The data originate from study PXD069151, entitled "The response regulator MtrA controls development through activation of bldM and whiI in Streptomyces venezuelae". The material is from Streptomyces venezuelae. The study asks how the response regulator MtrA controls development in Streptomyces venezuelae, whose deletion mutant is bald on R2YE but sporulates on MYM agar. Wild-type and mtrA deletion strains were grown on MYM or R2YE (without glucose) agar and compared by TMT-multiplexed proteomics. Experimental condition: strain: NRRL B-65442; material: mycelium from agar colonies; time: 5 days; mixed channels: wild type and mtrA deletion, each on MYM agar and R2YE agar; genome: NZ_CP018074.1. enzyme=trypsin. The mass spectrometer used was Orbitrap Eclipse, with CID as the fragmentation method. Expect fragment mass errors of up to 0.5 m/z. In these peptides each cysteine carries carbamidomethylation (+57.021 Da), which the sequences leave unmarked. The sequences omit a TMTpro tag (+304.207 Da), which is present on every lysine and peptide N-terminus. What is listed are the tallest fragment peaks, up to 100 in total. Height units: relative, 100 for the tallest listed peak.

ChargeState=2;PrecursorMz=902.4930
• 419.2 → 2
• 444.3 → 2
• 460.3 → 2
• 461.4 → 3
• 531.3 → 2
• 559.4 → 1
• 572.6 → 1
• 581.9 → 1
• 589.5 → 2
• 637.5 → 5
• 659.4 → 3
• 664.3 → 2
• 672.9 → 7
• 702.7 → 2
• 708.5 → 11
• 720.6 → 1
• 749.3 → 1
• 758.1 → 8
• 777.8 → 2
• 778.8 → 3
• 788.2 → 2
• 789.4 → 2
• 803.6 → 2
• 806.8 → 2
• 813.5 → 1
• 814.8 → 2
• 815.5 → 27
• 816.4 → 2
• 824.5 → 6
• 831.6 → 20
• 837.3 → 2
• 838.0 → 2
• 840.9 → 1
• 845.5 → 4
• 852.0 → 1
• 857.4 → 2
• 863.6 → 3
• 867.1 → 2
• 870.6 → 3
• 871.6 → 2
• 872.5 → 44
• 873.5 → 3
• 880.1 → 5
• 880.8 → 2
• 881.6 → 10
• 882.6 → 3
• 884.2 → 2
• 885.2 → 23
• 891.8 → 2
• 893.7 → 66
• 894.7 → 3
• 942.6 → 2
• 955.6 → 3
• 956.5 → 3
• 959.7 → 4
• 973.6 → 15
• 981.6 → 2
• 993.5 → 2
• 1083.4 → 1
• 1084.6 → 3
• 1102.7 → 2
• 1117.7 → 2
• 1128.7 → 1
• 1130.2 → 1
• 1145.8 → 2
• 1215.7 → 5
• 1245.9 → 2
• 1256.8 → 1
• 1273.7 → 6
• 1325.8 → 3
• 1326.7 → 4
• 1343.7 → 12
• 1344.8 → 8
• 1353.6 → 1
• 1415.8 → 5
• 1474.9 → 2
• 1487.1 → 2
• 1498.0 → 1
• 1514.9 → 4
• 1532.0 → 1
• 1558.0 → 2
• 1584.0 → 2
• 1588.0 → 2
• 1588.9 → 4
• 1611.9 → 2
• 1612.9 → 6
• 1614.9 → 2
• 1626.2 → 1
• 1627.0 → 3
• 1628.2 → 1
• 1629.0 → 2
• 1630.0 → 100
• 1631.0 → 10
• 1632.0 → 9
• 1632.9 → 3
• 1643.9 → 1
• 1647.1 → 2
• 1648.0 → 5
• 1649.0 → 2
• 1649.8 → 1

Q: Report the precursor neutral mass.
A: The neutral mass is 1802.971 Da, from (m/z − 1.00728) × 2.

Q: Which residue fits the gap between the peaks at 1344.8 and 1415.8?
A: Between the peaks lies a gap of 71.0, matching alanine (A), for which the residue mass is 71.0.

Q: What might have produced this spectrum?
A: RQLEQWQAAVDR (0.99)

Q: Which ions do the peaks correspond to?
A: y6 (659.4), y7 (845.5), y8 (973.6), y9 (1102.7), y10 (1215.7), y11 (1343.7), b1 (461.4), b3 (702.7), b4 (831.6), b5 (959.7), b6 (1145.8), b7 (1273.7), b8 (1344.8), b9 (1415.8), b9 2+ (708.5), b10 (1514.9), b10 2+ (758.1), b11 (1630.0), b11 2+ (815.5), y8-H2O (955.6), y9-H2O (1084.6), y11-H2O (1325.8), b5-NH3 (942.6), b11-NH3 (1612.9), a4 (803.6), precursor-H2O 2+ (893.7), b11 13C (1631.0)

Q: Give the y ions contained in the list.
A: y6, y7, y8, y9, y10 and y11.